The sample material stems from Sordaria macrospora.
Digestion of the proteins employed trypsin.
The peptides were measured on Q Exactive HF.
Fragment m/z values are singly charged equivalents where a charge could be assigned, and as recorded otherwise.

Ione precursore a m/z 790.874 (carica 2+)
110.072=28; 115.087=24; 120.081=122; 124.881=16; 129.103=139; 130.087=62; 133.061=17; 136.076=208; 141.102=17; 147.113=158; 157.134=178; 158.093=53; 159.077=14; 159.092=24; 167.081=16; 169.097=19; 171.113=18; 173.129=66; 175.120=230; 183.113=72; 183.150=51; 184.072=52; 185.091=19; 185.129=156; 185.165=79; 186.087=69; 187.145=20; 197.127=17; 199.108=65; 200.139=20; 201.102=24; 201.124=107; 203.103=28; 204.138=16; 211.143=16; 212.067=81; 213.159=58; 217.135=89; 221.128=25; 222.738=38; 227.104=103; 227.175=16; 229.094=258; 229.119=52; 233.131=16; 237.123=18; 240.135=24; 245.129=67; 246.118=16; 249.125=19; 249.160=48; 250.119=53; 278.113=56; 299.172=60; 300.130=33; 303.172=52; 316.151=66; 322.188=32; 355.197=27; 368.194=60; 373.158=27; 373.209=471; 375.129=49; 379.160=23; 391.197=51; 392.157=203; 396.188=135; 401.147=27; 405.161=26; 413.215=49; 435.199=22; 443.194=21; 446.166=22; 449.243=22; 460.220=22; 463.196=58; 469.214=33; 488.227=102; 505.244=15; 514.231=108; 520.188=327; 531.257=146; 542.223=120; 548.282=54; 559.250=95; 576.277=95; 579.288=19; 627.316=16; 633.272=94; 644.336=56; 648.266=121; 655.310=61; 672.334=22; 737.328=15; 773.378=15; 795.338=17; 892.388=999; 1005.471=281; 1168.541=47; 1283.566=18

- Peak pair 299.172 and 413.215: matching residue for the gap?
  The separation is 114.043, consistent with asparagine (N) at residue mass 114.043.

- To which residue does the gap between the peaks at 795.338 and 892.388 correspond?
  The interval measures 97.050 and matches proline (P), residue mass 97.053.

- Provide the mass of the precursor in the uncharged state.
  1579.733 Da, where the mass equals 2 times (m/z − 1.00728).

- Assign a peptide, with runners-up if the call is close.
  LANNYLPFC(+57.02)DPEK
Estimated confidence: high
Also possible: none

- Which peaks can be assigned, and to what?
  y1 at 147.113; y3 at 373.209; y5 at 648.266; y6 at 795.338; y7 at 892.388; y8 at 1005.471; y9 at 1168.541; b2 at 185.129; b3 at 299.172; b4 at 413.215; b5 at 576.277; y1-H2O at 129.103; y1-NH3 at 130.087; y3-H2O at 355.197; b4-NH3 at 396.188; b5-NH3 at 559.250; b6-NH3 at 672.334; a2 at 157.134; a5 at 548.282; internal-AN-CO at 158.093; internal-LP-CO at 183.150; internal-AN at 186.087; internal-PE-CO at 199.108; internal-LP at 211.143; internal-PF-CO at 217.135; internal-PE at 227.104; internal-NN at 229.094; internal-PF at 245.129; internal-NY-CO at 250.119; internal-NY at 278.113; internal-ANN at 300.130; internal-NYL at 391.197; internal-NNY at 392.157; internal-PFC(+57.02) at 405.161; internal-ANNY at 463.196; internal-NNYL at 505.244; internal-PFC(+57.02)D at 520.188; F immonium at 120.081; Y immonium at 136.076